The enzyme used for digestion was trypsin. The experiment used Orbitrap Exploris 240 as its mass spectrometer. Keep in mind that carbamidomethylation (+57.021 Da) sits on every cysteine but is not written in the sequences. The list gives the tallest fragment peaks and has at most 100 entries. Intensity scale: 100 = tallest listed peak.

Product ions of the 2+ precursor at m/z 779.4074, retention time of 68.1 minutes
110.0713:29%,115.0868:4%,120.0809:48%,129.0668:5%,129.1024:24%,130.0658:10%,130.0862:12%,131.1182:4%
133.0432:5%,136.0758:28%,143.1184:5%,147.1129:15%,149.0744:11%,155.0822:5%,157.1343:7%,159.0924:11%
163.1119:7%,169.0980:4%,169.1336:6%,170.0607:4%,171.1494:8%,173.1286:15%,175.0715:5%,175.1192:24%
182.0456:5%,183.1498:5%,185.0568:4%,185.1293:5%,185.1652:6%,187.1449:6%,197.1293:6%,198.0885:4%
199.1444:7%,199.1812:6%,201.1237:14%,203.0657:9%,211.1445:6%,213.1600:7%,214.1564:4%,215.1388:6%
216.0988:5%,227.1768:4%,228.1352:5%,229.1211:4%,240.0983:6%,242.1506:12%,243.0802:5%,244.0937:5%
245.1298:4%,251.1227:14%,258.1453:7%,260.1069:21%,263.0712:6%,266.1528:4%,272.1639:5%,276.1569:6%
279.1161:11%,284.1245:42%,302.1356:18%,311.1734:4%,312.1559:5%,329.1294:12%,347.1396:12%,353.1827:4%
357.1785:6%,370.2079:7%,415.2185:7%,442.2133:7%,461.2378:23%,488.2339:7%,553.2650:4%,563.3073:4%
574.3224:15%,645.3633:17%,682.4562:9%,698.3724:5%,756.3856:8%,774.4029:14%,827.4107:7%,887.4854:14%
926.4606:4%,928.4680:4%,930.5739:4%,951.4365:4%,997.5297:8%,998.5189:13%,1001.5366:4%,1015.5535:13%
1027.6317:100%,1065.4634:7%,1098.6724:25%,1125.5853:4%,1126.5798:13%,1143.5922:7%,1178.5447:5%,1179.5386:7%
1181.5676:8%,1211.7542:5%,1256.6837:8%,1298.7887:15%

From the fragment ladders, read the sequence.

The uncharged mass of the precursor at m/z 779.4074 (2+) is 1556.800 Da.

In the y series, reading runs from the C-terminus and begins at water plus a proton (19.018):
y1 147.1129: +128.0951 = K
y2 276.1569: +129.0440 = E
y4 461.2378: +185.0809 = a gap that may be A + N, or G + Q (this step gives no order)
y5 574.3224: +113.0846 = L/I
y6 645.3633: +71.0409 = A
y7 774.4029: +129.0396 = E
y8 887.4854: +113.0825 = L/I
y9 1015.5535: +128.0681 = Q
y10 1143.5922: +128.0387 = Q
y11 1256.6837: +113.0915 = L/I
Interval from the last y ion to the full peptide (MH+): 301.12 = a gap that may be D + W (this step gives no order)

b-ion series, N-terminus onward, starting at 1.007 (a proton):
b2 203.0657: +202.0584 = a gap that may be A + M, or D + S (this step gives no order)
b3 302.1356: +99.0699 = V
b4 415.2185: +113.0829 = L/I

So far the sequence reads <202.0584>VLQQLEAL<185.0809>EK, with masses in place of the unread parts. I and L are not distinguished.

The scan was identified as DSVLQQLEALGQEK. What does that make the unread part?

202.0584 Da is DS, whose residues add up to 202.059.
185.0809 Da is GQ, whose residues add up to 185.080.
Peptide mass: 1556.805 Da (calculated).

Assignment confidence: confident
Fragment matches: y1-H2O = 129.1024; y1-NH3 = 130.0862; y1 = 147.1129; a2 = 175.0715; b2-H2O = 185.0568; b2 = 203.0657; internal ALG = 242.1506; y2-H2O = 258.1453; y2 = 276.1569; b3-H2O = 284.1245; b3 = 302.1356; internal LQQ = 370.2079; b4 = 415.2185; y4 = 461.2378; y10-H2O²⁺ = 563.3073; y5 = 574.3224; y6 = 645.3633; y7-H2O = 756.3856; y7 = 774.4029; y8 = 887.4854; y9-H2O = 997.5297; y9-NH3 = 998.5189; y9 = 1015.5535; y10-H2O = 1125.5853; y10-NH3 = 1126.5798; y10 = 1143.5922; y11 = 1256.6837